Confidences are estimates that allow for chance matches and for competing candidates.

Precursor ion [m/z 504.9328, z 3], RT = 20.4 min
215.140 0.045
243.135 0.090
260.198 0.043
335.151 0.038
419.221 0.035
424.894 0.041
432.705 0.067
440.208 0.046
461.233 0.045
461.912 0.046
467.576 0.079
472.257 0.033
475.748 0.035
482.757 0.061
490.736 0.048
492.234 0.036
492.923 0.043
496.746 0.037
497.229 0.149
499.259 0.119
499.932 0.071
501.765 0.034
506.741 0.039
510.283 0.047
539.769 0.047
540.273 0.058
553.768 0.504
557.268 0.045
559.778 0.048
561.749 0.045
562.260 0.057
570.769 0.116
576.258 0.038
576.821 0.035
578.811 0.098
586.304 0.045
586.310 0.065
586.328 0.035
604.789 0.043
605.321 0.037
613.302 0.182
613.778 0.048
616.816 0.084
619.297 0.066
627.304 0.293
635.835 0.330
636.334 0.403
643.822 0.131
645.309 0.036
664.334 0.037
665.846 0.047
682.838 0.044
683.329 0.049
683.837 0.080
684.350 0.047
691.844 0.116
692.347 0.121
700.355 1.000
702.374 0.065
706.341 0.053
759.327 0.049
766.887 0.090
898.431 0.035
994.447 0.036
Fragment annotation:
215.140 → a2
243.135 → b2
260.198 → y2
440.208 → b7 2+
496.746 → b8 2+
499.259 → prec-NH3 3+
501.765 → y8-NH3 2+
510.283 → y8 2+
553.768 → b9 2+
578.811 → y9 2+
627.304 → b10 2+
635.835 → y10 2+
636.334 → y10 2+ M+1
683.837 → b11 2+
691.844 → y11-NH3 2+
692.347 → y11-NH3 2+ M+1
700.355 → y11 2+
Best match: IENHRDNLNFLK
Est. probability: 99%
Calculated monoisotopic mass: 1511.7845 Da
Precursor error: -5.2 ppm
Share of listed intensity explained: 56%
Backbone bonds with an ion: 9 of 11
Stretches of unproven order: R5-N7

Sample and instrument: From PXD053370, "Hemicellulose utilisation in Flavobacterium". Taxonomy: Flavobacterium sp. F52. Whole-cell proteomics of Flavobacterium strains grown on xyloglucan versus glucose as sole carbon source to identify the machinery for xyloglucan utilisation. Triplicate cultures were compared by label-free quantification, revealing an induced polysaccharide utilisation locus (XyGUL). Sample details: strain: DSM2064 (UW101); material: whole cells; medium: minimal A medium with xyloglucan. Proteolysis was carried out with trypsin. Acquired on Orbitrap Fusion.